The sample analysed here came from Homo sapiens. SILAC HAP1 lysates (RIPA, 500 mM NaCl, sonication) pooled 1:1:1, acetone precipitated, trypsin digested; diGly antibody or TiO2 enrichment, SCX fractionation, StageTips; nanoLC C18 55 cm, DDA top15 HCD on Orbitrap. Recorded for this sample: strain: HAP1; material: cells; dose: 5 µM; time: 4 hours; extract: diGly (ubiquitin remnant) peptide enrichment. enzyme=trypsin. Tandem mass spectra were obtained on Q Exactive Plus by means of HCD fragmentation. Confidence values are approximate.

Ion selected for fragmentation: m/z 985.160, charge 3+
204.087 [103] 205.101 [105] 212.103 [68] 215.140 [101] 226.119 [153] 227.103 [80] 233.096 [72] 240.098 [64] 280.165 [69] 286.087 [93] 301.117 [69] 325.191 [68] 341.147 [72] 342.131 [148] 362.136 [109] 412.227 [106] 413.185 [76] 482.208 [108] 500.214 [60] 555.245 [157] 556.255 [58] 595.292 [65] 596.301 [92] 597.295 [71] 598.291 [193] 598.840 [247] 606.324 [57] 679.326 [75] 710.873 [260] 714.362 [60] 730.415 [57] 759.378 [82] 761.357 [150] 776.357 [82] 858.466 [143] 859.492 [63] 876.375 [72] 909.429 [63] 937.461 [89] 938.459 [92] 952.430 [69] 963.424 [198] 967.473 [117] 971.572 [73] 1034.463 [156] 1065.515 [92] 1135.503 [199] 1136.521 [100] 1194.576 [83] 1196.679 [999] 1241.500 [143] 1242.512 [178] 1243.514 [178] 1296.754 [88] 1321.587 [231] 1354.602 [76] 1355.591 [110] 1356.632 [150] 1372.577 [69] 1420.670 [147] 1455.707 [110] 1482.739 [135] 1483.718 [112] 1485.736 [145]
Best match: TMELK(+8)PLNVSNNALVWTASDYADGEAK(+8) [high]
Mods: a heavy SILAC label on K5 and a heavy SILAC label on K27; Calculated monoisotopic mass: 2952.4510 Da; Bonds covered: 12 of 26; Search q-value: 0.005; Protein: E3 SUMO-protein ligase RanBP2 (RANBP2, P49792); Protein's organism: Homo sapiens; Stretches of unproven order: T1-M2, L4-A13, A22-D23, G24-K27
Ion assignments: 710.873 [b13++], 1321.587 [y12], 1135.503 [y11], 963.424 [y9], 598.291 [y6], 1034.463 [y10], 761.357 [y7], 1420.670 [y13], 362.136 [b3], 482.208 [y9++], 412.227 [y4], 205.101 [a2], 876.375 [y8], 233.096 [b2]